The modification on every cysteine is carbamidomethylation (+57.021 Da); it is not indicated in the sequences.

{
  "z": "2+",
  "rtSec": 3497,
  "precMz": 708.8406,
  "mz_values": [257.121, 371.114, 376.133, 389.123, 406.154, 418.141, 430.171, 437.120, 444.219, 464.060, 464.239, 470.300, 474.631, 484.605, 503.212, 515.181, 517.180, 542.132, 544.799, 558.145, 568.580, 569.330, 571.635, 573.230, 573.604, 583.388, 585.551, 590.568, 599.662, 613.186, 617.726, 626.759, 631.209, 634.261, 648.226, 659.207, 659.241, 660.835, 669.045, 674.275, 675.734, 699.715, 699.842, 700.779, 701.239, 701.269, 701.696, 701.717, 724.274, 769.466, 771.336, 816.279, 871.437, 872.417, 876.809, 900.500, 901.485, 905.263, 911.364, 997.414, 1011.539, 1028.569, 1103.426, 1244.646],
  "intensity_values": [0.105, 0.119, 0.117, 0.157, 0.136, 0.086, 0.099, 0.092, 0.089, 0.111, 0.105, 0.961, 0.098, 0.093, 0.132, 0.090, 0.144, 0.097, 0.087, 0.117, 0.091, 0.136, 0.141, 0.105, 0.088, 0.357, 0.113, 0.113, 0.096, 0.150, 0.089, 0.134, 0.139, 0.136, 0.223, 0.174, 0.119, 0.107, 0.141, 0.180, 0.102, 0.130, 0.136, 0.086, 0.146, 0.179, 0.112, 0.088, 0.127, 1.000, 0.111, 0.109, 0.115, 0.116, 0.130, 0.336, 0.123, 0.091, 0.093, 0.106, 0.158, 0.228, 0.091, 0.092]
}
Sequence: DGTDQMWLPVVR
Posterior probability: 0.99
Mods: none
Chemical formula: C62H97N17O19S
Monoisotopic mass: 1415.6867 Da
Mass error: -14.2 ppm
Intensity explained: 42%
Cleavages seen: 6 of 11
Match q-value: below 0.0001
Observed mass: 1415.667 Da
Peak annotations: 470.300 (y4) | 583.388 (y5) | 769.466 (y6) | 900.500 (y7) | 1028.569 (y8) | 1244.646 (y10) | 389.123 (b4) | 517.180 (b5) | 648.226 (b6) | 1011.539 (y8-NH3) | 371.114 (b4-H2O) | 631.209 (b6-NH3) | 816.279 (b7-H2O) | 699.842 (prec-H2O^2)

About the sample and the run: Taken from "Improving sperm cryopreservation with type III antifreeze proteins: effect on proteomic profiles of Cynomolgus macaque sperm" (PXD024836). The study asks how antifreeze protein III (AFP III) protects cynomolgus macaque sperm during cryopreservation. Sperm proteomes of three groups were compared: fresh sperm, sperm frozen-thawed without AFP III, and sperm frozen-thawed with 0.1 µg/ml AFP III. Sample details: organism: Macaca fascicularis; material: sperm. enzyme=trypsin. Note that the instrument was timsTOF Pro.